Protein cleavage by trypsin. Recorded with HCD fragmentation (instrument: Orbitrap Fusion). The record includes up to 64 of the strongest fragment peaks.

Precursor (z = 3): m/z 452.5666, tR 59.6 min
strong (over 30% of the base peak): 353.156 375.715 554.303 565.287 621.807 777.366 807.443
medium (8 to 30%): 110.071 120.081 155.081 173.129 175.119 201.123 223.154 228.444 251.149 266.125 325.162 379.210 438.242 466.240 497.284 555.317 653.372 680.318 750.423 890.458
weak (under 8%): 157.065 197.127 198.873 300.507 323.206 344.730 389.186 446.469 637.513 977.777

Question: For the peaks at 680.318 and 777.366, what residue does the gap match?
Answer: The spacing of 97.048 matches proline (P), whose residue mass is 97.053.

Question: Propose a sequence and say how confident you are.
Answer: LSGAHLPDWGFR (99%)

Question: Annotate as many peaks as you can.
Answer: 175.119: y1, 379.210: y3, 565.287: y4, 680.318: y5, 777.366: y6, 389.186: y6++, 890.458: y7, 621.807: y11++, 201.123: b2, 466.240: b5, 173.129: a2, 438.242: a5, 223.154: int(HL-CO), 251.149: int(HL), 266.125: int(GAH), 353.156: int(SGAH), 110.071: immonium H, 120.081: immonium F

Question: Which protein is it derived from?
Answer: Protein O-mannosyl-transferase 1 (Pomt1, Q99PR0), residues 478 to 489.